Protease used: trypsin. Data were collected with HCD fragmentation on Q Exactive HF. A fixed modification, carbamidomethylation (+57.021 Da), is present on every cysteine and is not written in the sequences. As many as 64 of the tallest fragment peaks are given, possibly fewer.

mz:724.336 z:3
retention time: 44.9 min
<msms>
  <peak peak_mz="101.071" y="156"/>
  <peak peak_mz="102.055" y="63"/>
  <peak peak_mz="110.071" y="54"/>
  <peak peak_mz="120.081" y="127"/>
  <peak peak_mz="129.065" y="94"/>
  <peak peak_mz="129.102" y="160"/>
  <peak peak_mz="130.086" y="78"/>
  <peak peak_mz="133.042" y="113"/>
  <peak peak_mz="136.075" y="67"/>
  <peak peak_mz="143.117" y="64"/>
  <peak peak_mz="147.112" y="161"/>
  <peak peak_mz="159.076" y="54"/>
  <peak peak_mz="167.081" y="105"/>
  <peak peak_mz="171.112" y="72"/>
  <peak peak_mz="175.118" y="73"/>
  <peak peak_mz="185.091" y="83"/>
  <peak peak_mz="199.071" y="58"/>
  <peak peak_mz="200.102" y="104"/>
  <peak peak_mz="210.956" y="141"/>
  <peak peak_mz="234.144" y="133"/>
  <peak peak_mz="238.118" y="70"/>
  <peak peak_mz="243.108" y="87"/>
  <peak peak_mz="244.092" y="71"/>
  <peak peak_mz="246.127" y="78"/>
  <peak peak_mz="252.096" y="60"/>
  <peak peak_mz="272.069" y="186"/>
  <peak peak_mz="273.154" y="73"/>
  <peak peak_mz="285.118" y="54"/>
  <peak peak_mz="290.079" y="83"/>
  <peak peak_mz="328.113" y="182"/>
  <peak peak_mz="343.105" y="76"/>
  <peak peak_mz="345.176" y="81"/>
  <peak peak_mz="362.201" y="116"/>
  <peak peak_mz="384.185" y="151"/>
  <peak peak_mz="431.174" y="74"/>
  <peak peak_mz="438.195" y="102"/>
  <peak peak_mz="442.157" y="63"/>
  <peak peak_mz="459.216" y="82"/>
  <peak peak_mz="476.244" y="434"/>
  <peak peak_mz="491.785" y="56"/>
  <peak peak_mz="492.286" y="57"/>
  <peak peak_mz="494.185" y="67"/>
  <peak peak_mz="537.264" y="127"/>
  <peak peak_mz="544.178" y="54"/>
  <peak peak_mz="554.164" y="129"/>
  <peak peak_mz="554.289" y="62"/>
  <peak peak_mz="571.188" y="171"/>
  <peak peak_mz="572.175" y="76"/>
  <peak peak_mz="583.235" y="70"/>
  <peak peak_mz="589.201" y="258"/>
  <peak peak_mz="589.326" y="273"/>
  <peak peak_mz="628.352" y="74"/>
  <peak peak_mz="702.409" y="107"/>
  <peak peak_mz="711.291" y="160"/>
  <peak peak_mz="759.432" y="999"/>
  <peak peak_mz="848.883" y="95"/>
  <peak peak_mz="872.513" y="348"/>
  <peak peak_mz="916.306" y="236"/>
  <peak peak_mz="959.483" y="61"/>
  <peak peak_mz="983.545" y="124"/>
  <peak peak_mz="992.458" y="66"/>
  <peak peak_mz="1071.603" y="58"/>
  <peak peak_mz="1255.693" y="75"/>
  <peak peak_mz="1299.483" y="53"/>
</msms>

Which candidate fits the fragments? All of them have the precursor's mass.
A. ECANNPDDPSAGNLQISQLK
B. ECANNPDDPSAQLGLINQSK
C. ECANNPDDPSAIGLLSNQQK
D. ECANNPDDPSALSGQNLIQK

Answer B: ECANNPDDPSAQLGLINQSK. Matches (b and y ions) = 7 for A, 15 for B, 7 for C and 7 for D.

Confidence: 0.99
Annotated peaks: 147.112 y1 | 234.144 y2 | 362.201 y3 | 476.244 y4 | 589.326 y5 | 702.409 y6 | 759.432 y7 | 872.513 y8 | 1071.603 y10 | 1255.693 y12 | 628.352 y12^2+ | 290.079 b2 | 589.201 b5 | 916.306 b8 | 1299.483 b12 | 129.102 y1-18 | 130.086 y1-17 | 345.176 y3-17 | 459.216 y4-17 | 983.545 y9-17 | 491.785 y9-18^2+ | 272.069 b2-18 | 343.105 b3-18 | 571.188 b5-18 | 572.175 b5-17 | 102.055 a1 | 143.117 int LG-28 | 159.076 int SA | 167.081 int PS-18 | 171.112 int LG | 185.091 int PS | 200.102 int AQ | 243.108 int NQ | 328.113 int PDD | 384.185 int PSAQ | 442.157 int NPDD | 554.289 int PSAQLG | 583.235 int PDDPSA | 101.071 imm. Q | 133.042 imm. C(cam) | 492.286 y9-18^2+ iso1